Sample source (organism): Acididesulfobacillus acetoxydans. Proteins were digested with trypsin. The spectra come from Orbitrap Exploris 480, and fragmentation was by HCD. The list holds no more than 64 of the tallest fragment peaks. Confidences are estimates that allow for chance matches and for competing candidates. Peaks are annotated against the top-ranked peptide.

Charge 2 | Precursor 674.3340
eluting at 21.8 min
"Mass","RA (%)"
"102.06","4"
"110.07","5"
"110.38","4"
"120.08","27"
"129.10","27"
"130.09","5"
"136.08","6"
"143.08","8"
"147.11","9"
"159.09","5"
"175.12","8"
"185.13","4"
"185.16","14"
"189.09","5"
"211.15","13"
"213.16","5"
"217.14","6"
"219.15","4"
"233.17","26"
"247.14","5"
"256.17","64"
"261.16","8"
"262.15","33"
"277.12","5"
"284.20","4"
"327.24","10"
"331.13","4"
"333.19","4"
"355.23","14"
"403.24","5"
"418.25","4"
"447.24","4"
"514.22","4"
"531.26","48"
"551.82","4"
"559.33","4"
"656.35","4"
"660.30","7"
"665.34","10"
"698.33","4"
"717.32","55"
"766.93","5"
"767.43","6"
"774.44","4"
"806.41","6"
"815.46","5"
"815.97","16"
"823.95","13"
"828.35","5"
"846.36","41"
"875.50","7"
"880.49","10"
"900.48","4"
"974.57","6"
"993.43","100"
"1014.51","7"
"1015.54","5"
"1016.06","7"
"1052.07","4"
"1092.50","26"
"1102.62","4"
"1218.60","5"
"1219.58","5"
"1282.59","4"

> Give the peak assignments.
  102.06 imm(E)
  120.08 imm(F)
  143.08 b2
  175.12 y1
  185.13 internal-AL
  185.16 internal-LV-CO
  213.16 internal-LV
  219.15 internal-VF-CO
  247.14 internal-VF
  256.17 b3
  262.15 y2
  277.12 internal-FE
  284.20 internal-ALV
  327.24 a4
  355.23 b4
  514.22 y5-NH3
  531.26 y5
  660.30 y6
  717.32 y7
  828.35 y8-H2O
  846.36 y8
  993.43 y9
  1092.50 y10

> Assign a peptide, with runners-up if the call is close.
AALVFEGEPGDSR (prob. 0.99)

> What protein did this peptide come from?
Acetyl-coenzyme A synthetase (acsA, A0A8S0W2W4), residues 96 to 108.